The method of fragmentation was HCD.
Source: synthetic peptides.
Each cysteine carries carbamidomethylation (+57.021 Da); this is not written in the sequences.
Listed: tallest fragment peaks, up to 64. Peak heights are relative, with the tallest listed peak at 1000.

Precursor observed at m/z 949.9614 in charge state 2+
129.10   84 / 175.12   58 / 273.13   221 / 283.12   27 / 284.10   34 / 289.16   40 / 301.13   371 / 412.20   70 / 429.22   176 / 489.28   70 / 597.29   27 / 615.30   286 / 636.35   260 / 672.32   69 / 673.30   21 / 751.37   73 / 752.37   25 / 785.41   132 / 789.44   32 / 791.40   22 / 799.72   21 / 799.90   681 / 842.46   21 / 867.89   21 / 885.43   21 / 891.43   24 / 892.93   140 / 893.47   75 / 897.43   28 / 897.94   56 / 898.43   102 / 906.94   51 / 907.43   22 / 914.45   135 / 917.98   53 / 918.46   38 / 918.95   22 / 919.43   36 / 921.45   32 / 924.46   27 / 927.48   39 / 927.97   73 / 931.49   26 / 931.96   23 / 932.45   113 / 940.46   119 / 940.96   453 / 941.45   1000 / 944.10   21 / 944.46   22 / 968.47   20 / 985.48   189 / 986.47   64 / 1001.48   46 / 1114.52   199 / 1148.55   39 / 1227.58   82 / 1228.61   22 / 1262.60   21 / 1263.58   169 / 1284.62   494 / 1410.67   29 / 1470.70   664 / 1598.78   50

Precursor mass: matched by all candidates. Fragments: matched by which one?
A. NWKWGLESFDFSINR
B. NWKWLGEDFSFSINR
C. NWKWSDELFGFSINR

A, NWKWGLESFDFSINR. Number of matched b and y ions: 24 for A, 18 for B and 14 for C.

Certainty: 99%
Matched peaks: 175.12 y1 +R; 289.16 y2 +N; 489.28 y4 +SI; 636.35 y5 +F; 751.37 y6 +D; 898.43 y7 +F; 985.48 y8 +S; 1114.52 y9 +E; 1227.58 y10 +L; 1284.62 y11 +G; 1470.70 y12 +W; 1598.78 y13 +K; 799.90 y13²⁺; 892.93 y14²⁺ +W; 301.13 b2 +NW; 429.22 b3 +K; 615.30 b4 +W; 672.32 b5 +G; 785.41 b6 +L; 914.45 b7 +E; 1001.48 b8 +S; 1148.55 b9 +F; 1263.58 b10 +D; 1410.67 b11 +F; 791.40 y13-NH3²⁺; 283.12 b2-H2O; 284.10 b2-NH3; 412.20 b3-NH3; 597.29 b4-H2O; 897.43 b7-NH3; 273.13 a2; 940.96 precursor-H2O²⁺; 941.45 precursor-NH3²⁺